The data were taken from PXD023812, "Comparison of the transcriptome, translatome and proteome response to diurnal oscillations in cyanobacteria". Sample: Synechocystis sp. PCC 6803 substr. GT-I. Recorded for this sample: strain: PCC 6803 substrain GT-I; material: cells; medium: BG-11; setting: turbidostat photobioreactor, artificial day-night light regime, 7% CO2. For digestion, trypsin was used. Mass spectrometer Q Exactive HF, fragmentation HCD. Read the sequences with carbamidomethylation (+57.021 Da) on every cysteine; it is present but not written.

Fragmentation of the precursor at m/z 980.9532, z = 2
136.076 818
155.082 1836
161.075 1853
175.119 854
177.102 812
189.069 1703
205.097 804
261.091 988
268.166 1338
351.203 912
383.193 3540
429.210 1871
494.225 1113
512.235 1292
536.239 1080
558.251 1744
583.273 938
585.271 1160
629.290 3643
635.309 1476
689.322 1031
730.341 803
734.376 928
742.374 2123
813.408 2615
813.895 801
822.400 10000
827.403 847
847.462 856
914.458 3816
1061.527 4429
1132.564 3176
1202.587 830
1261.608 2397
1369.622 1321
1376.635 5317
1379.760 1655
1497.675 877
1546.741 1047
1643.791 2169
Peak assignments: 822.40 = y16++; 1376.64 = y13+; 1061.53 = y10+; 914.46 = y9+; 629.29 = y6+; 383.19 = int PGID; 1132.56 = y11+; 813.41 = y8+; 1261.61 = y12+; 1643.79 = y16+; 742.37 = y7+; 429.21 = y4+; 161.08 = a2+; 155.08 = int PG; 558.25 = y5+; 189.07 = b2+; 268.17 = int PGI; 512.24 = int PGIDE; 585.27 = b6+; 1546.74 = y15+; 261.09 = int ME; 583.27 = int PGIDEA; 813.90 = y16-NH3++
Plausible peptides:
* GMEPGIDEAFTALAEQN[Ammonia-loss]GK, probability 60%
* GMEPGIDEAFTALAEQ[Ammonia-loss]NGK, probability 15%
Precursor neutral mass: 1959.892 Da